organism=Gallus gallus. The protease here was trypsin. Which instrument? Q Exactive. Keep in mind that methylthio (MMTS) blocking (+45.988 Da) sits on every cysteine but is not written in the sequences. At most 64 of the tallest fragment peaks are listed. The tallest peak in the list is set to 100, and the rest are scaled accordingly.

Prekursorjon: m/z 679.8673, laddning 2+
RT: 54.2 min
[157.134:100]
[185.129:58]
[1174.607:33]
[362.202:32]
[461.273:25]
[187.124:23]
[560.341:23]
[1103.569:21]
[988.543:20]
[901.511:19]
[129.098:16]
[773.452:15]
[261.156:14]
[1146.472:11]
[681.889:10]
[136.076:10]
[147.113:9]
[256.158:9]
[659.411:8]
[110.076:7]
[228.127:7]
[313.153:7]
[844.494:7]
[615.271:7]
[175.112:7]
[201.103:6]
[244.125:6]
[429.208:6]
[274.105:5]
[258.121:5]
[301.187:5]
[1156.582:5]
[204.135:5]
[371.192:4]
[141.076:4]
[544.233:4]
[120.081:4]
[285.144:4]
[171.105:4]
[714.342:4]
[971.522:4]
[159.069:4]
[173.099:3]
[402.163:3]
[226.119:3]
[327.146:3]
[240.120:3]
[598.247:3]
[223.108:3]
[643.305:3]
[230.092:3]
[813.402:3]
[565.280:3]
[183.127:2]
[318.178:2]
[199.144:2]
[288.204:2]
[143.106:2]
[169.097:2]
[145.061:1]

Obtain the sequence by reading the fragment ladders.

The precursor, m/z 679.8673 with charge state 2+, has neutral mass 1357.720 Da.

y fragments, read from the C-terminus, starting with one water and one proton (19.018):
y1 147.113: +128.095 = K
y2 204.135: +57.022 = G
y3 261.156: +57.021 = G
y4 362.202: +101.046 = T
y5 461.273: +99.071 = V
y6 560.341: +99.068 = V
y7 659.411: +99.070 = V
y8 773.452: +114.041 = N
y9 844.494: +71.042 = A
y10 901.511: +57.017 = G
y11 988.543: +87.032 = S
y12 1103.569: +115.026 = D
y13 1174.607: +71.038 = A
MH+ minus the last y ion: 184.12 = a gap that may be A + L/I (this step gives no order)

Reading the b ions from the N-terminus, with a proton (1.007) as the start:
b2 185.129: +184.122 = a gap that may be A + L/I (this step gives no order)
b 371.192: +186.063 = a gap that may be W, or A + D, or E + G (this step gives no order)

That gives [gap 184.122]ADSGANVVVTGGK; these steps do not settle the rest.

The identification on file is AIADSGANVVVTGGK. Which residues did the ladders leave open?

184.122 Da is AI, whose residues add up to 184.121.
The whole peptide comes to 1357.720 Da, against 1357.720 measured.

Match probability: 0.99
Peaks accounted for:
| m/z | ion |
|---|---|
| 145.061 | SG internal |
| 147.113 | y1 |
| 157.134 | a2 |
| 185.129 | b2 |
| 199.144 | VV internal |
| 204.135 | y2 |
| 261.156 | y3 |
| 274.105 | ADS internal |
| 362.202 | y4 |
| 371.192 | b4 |
| 461.273 | y5 |
| 560.341 | y6 |
| 659.411 | y7 |
| 773.452 | y8 |
| 844.494 | y9 |
| 901.511 | y10 |
| 971.522 | y11-NH3 |
| 988.543 | y11 |
| 1103.569 | y12 |
| 1174.607 | y13 |